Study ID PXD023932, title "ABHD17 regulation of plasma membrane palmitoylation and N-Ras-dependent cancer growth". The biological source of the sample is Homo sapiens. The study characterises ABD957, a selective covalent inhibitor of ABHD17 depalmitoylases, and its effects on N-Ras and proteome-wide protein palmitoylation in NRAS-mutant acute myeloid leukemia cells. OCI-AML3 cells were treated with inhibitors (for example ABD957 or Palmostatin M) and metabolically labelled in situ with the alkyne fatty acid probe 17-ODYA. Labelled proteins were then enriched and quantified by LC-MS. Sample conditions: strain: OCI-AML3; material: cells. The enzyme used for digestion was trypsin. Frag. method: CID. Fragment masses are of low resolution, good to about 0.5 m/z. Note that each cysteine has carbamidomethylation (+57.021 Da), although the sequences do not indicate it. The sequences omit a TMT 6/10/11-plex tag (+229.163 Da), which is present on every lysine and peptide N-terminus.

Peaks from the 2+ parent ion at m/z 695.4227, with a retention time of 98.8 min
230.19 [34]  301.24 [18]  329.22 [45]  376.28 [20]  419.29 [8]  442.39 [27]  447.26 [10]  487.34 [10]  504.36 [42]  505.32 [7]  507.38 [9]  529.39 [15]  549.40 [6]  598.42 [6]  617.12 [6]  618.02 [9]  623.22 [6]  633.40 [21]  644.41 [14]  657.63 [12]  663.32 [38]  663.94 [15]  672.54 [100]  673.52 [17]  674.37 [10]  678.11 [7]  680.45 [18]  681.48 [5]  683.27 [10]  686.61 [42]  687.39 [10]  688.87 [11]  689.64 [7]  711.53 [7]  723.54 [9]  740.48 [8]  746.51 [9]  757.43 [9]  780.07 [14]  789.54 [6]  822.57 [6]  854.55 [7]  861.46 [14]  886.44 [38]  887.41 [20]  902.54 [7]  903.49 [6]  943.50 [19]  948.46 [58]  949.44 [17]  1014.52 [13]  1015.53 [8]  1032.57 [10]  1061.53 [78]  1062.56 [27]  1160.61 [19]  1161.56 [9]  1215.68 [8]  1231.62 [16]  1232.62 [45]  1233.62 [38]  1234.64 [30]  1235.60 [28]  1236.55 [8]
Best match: VISS[+27.9949]IEQK [0.85]; or something unlisted [0.15]
Elemental formula: C56[13C]8H110N12[15N]2O19 | Monoisotopic mass: 1388.8281 Da | Error: +2.0 ppm | Share of listed intensity explained: 46% | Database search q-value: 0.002 | Order not fixed by the main ion series: none
Ions assigned: 301.24 is a1, 329.22 is b1, 376.28 is y1, 442.39 is b2, 487.34 is y2-NH3, 504.36 is y2, 505.32 is y2 iso1, 529.39 is b3, 633.40 is y3, 644.41 is b4, 686.61 is precursor-H2O++, 746.51 is y4, 757.43 is b5, 861.46 is y5, 886.44 is b6, 887.41 is b6 iso1, 948.46 is y6, 949.44 is y6 iso1, 1014.52 is b7, 1015.53 is b7 iso1, 1061.53 is y7, 1062.56 is y7 iso1